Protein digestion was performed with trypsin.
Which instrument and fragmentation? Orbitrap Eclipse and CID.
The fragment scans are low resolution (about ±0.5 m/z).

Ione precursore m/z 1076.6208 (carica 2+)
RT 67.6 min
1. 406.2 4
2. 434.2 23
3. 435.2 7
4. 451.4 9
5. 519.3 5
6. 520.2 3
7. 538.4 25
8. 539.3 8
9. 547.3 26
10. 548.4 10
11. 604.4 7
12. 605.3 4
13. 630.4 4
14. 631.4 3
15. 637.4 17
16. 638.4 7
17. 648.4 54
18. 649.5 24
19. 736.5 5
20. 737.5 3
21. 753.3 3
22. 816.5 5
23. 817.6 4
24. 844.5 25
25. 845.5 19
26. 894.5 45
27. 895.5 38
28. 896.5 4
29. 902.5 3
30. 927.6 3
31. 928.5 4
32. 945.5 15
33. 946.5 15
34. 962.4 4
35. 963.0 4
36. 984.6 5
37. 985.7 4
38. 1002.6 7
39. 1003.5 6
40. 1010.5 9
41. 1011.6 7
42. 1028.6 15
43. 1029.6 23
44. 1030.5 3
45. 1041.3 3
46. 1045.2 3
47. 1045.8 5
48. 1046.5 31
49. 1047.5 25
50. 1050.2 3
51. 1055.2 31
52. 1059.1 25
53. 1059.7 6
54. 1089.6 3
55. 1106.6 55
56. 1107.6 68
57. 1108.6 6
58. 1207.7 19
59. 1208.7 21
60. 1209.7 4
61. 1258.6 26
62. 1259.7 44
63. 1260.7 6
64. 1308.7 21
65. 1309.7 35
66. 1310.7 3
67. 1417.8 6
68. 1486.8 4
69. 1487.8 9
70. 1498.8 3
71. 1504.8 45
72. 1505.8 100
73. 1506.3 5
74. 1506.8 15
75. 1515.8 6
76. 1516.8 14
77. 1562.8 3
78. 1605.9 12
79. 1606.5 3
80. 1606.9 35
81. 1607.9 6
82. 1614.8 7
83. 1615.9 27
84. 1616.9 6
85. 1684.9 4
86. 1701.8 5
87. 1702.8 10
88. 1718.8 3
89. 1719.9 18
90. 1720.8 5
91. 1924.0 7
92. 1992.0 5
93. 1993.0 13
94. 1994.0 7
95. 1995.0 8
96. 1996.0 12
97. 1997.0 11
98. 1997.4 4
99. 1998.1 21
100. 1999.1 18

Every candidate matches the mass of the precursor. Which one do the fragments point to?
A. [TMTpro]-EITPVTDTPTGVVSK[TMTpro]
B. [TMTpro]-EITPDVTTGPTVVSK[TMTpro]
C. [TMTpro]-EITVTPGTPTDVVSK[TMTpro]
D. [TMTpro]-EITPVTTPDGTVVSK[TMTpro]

D, namely [TMTpro]-EITPVTTPDGTVVSK[TMTpro].

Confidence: confident, 99%
Ion assignments: {"1106.6": "y8+", "648.4": "b3+", "894.5": "y6+", "1504.8": "y12+", "1046.5": "b7+", "1258.6": "b9+", "547.3": "b2+", "844.5": "b5+", "1047.5": "b7+ M+1", "538.4": "y2+", "649.5": "b3+ M+1", "434.2": "b1+", "1308.7": "y10+", "1207.7": "y9+", "637.4": "y3+", "1028.6": "b7-H2O+", "945.5": "b6+", "1605.9": "y13+", "548.4": "b2+ M+1", "1487.8": "y12-NH3+ or a12+", "451.4": "y1+", "539.3": "y2+ M+1", "435.2": "b1+ M+1", "604.4": "y9++", "1614.8": "b13+", "638.4": "y3+ M+1", "1515.8": "b12+", "519.3": "a2+", "736.5": "y4+", "816.5": "a5+", "1701.8": "b14+", "1684.9": "b14-NH3+", "406.2": "a1+", "630.4": "b3-H2O+", "1486.8": "y12-H2O+", "1089.6": "y8-NH3+", "737.5": "y4+ M+1", "927.6": "b6-H2O+", "1498.8": "b12-NH3+"}